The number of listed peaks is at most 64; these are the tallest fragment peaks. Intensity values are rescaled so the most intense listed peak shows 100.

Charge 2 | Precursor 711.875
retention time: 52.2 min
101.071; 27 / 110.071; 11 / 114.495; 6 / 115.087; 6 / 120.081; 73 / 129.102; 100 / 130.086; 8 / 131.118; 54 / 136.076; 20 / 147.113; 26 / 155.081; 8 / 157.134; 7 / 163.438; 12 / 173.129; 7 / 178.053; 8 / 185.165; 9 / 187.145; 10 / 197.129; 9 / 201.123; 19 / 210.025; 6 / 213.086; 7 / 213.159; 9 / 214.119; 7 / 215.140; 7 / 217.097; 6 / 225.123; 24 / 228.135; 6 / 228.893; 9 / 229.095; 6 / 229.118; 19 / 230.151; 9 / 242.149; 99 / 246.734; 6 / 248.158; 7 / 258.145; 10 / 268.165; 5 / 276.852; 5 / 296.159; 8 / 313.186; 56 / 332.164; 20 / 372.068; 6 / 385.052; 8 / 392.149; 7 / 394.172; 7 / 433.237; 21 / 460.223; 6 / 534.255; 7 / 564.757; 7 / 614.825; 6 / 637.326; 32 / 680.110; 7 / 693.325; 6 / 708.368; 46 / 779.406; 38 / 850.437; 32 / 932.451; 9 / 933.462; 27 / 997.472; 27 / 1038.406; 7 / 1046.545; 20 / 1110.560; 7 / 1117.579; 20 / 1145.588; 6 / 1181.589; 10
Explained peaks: 129.102 y(1)-18; 242.149 b(2); 120.081 F immonium; 313.186 b(3); 708.368 y(7); 779.406 y(8); 850.437 y(9); 637.326 y(6); 997.472 y(10); 101.071 Q immonium; 147.113 y(1); 225.123 b(2)-17; 433.237 y(4); 332.164 internal ALM[Oxidation]; 1181.589 y(12); 230.151 y(2)-18; 130.086 y(1)-17; 296.159 b(3)-17; 1110.560 y(11); 214.119 internal AAA; 248.158 y(2); 460.223 internal QALM[Oxidation]
Interpretation: IQALM[Oxidation]AAAGFGQTK (firm)
Mods: oxidation on M5 | Intensity explained: 61% | Protein match: Platelet-activating factor acetylhydrolase (PLA2G7, A0A0B8RVL5) | Residues: 42-55 | Organism: Sus scrofa | Observed mass: 1421.735 Da

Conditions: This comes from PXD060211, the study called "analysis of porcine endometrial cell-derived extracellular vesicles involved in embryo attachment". Organism(s): Sus scrofa domesticus. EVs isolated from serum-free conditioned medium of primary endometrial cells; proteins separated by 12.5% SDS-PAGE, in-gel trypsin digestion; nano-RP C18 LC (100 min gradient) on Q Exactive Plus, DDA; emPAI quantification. Conditions of this sample: strain: primary endometrial cells; material: extracellular vesicles from cell culture medium; medium: DMEM without fetal bovine serum. Digestion of the proteins employed trypsin.